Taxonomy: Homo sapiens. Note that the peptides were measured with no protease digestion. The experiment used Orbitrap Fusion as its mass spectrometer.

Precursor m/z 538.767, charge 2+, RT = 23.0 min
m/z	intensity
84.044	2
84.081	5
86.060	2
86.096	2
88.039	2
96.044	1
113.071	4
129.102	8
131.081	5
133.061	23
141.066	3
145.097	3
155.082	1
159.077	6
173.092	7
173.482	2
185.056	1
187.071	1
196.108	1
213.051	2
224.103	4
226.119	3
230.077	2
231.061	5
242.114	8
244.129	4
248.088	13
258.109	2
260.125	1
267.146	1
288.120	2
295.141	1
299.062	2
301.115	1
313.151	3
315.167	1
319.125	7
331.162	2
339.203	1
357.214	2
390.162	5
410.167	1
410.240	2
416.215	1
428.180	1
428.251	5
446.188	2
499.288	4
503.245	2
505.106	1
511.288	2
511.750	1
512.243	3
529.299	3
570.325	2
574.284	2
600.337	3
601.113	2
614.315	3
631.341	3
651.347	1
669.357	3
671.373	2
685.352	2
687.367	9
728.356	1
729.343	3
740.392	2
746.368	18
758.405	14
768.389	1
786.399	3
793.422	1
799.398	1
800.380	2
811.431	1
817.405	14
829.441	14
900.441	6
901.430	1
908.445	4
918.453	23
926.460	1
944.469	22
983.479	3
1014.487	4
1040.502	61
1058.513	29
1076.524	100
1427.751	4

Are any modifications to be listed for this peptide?
No, nothing to report.

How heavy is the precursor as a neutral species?
1075.519 Da. Working: subtract the proton mass 1.00728 from the m/z, then multiply by 2.

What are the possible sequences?
GTTADKIAADN, 99%

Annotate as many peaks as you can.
[(84.08, "immonium K-NH3"), (86.10, "immonium L/I"), (88.04, "immonium D"), (131.08, "a2"), (133.06, "y1"), (141.07, "b2-H2O"), (145.10, "int. TA-CO"), (155.08, "int. TA-H2O"), (159.08, "b2"), (173.09, "int. TA"), (187.07, "int. AD"), (230.08, "y2-H2O"), (231.06, "y2-NH3"), (242.11, "b3-H2O"), (244.13, "int. DK"), (248.09, "y2"), (258.11, "int. AAD"), (260.13, "b3"), (288.12, "int. TAD"), (301.12, "y3-H2O"), (313.15, "b4-H2O"), (315.17, "int. ADK"), (319.13, "y3"), (331.16, "b4"), (357.21, "int. DKI"), (390.16, "y4"), (416.22, "int. TADK"), (428.18, "b5-H2O"), (428.25, "int. ADKI"), (446.19, "b5"), (503.25, "y5"), (574.28, "b6"), (614.32, "y6-NH3"), (631.34, "y6"), (669.36, "b7-H2O"), (687.37, "b7"), (728.36, "y7-H2O"), (729.34, "y7-NH3"), (740.39, "b8-H2O"), (746.37, "y7"), (758.41, "b8"), (799.40, "y8-H2O"), (800.38, "y8-NH3"), (811.43, "b9-H2O"), (817.41, "y8"), (829.44, "b9"), (900.44, "y9-H2O"), (901.43, "y9-NH3"), (918.45, "y9"), (926.46, "b10-H2O"), (944.47, "b10"), (1076.52, "p")]

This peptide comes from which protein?
Immunoglobulin G-binding protein A (spa, P38507, Staphylococcus aureus), residues 431 to 441.